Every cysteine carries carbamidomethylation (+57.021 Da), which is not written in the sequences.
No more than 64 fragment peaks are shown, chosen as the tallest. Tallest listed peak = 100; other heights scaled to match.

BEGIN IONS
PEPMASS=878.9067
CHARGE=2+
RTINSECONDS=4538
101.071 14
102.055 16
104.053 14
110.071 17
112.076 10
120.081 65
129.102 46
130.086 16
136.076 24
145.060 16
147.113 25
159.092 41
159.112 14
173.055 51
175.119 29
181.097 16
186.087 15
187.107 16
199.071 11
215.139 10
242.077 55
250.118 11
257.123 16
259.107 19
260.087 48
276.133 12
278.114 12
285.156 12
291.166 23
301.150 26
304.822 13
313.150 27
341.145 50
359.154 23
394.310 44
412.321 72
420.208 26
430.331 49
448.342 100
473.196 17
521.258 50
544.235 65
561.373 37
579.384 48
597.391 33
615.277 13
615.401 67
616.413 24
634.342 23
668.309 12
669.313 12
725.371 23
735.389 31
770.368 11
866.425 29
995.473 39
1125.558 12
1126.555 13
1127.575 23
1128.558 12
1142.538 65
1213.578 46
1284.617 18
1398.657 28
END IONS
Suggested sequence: [Carbamyl]-ESVNAAFEMTLTEGSK (99%)
Mods: carbamylation on the N-terminus; Calculated mass: 1755.7985 Da; Matched intensity: 54%; Species: Homo sapiens; Neutral mass: 1755.799 Da; Stretches of unproven order: G14-S15
Ions assigned: 544.235 (b5) | 120.081 (Imm-F) | 1142.538 (y10) | 242.077 (b2-H2O) | 173.055 (b1) | 341.145 (b3-H2O) | 521.258 (y5) | 260.087 (b2) | 1213.578 (y11) | 129.102 (y1-H2O) | 995.473 (y9) | 735.389 (y7) | 866.425 (y8) | 1398.657 (y13) | 301.150 (SVN internal) | 420.208 (y4) | 147.113 (y1) | 359.154 (b3) | 291.166 (y3) | 634.342 (y6) | 1284.617 (y12) | 473.196 (b4) | 130.086 (y1-NH3) | 145.060 (a1) | 187.107 (SV internal) | 102.055 (Imm-E) | 257.123 (NAA internal) | 186.087 (NA internal) | 159.112 (SV-CO internal) | 104.053 (Imm-M) | 615.277 (b6) | 285.156 (VNA internal) | 215.139 (TL internal)

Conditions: Sample species: Homo sapiens. Conditions of this sample: material: liver tissue; method: LC-MS/MS, Q Exactive HF. The protein sample was treated with trypsin for digestion. Fragmentation: HCD.